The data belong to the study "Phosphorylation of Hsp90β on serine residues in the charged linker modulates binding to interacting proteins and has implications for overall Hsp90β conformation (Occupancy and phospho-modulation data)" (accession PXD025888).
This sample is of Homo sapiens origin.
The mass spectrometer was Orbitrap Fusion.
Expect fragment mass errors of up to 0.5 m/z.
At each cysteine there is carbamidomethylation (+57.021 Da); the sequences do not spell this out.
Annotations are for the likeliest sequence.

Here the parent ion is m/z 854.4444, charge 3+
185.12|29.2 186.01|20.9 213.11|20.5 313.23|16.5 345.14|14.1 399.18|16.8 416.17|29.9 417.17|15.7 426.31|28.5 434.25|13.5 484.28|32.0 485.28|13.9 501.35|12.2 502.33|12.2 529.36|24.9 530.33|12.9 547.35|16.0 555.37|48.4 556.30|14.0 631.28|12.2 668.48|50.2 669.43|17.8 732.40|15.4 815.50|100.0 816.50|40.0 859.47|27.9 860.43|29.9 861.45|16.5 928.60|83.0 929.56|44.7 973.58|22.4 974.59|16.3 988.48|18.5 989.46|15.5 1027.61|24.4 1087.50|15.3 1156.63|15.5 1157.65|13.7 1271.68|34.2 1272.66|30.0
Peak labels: 185.12 = y1, 313.23 = y2, 416.17 = b4-18, 426.31 = y3, 434.25 = b4, 529.36 = b5-18, 547.35 = b5, 555.37 = y4, 556.30 = y4+i, 668.48 = y5, 669.43 = y5+i, 815.50 = y6, 816.50 = y6+i, 928.60 = y7, 929.56 = y7+i, 1027.61 = y8, 1156.63 = y9, 1157.65 = y9+i, 1271.68 = y10
Best match: ANFTLPDVGDFLDEVLFIELQR(+10)
Confidence in the match: confident, 99%
Other candidates: none close
Precursor error: +1.0 ppm; Explained intensity: 62%; Bonds covered: 12 of 21; Protein match: Heterogeneous nuclear ribonucleoprotein U-like protein 1 (HNRNPUL1, Q9BUJ2); Residues: 563-584; Protein's organism: Homo sapiens; Order not shown by the fragments: A1-T4, P6-L12